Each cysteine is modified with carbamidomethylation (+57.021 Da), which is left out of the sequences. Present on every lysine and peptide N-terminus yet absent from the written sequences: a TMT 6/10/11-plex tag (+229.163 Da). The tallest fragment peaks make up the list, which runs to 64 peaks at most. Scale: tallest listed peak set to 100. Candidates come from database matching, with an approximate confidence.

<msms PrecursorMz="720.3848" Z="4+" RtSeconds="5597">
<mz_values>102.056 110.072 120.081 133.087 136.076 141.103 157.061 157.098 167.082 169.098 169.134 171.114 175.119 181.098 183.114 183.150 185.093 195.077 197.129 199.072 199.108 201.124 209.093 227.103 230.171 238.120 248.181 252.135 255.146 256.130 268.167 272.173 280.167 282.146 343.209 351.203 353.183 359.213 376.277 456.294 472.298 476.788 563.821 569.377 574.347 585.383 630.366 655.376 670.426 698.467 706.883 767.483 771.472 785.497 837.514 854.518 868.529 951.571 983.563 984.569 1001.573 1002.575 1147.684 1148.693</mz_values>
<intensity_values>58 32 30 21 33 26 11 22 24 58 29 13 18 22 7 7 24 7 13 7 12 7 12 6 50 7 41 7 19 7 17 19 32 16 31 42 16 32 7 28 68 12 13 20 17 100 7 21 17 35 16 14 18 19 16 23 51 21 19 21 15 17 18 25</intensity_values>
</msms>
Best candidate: ELILSSEPS[Phospho]PAVTPVT[Phospho]PTTLIAPR
How sure: 0.50
Lower-ranked matches: ELILSSEPSPAVT[Phospho]PVT[Phospho]PTTLIAPR, probability 0.45
Taxon: Mus musculus
Assigned peaks, assuming the first:
m/z 102.056: Imm-E
m/z 141.103: internal PA-CO
m/z 169.098: internal PA
m/z 169.134: internal PV-CO
m/z 171.114: internal AV
m/z 175.119: y1+
m/z 181.098: internal TP-H2O
m/z 183.114: internal LS-H2O
m/z 197.129: internal PV
m/z 199.108: internal TP
m/z 201.124: internal LS
m/z 209.093: internal EP-H2O
m/z 227.103: internal EP
m/z 230.171: tag ion
m/z 255.146: y2-NH3+
m/z 268.167: internal PAV
m/z 272.173: y2+
m/z 343.209: y3+
m/z 359.213: b1+
m/z 456.294: y4+
m/z 472.298: b2+
m/z 569.377: y5+
m/z 574.347: y11-H3PO4++
m/z 585.383: b3+
m/z 670.426: y6+
m/z 698.467: b4+
m/z 767.483: b5-H2O+
m/z 771.472: y7+
m/z 785.497: b5+
m/z 854.518: b6-H2O+
m/z 868.529: y8+
m/z 951.571: y9-H3PO4+
m/z 983.563: b7-H2O+
m/z 984.569: b7-H2O+ iso1
m/z 1001.573: b7+
m/z 1002.575: b7+ iso1
m/z 1147.684: y11-H3PO4+
m/z 1148.693: y11-H3PO4+ iso1

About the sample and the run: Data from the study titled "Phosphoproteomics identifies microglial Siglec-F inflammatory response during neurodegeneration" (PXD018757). Taxonomy: Mus musculus. Sample details: method: TMT labelled, phosphopeptide enrichment, LC-MS/MS. The peptides come from proteins digested with trypsin. The peptide ions were fragmented by HCD.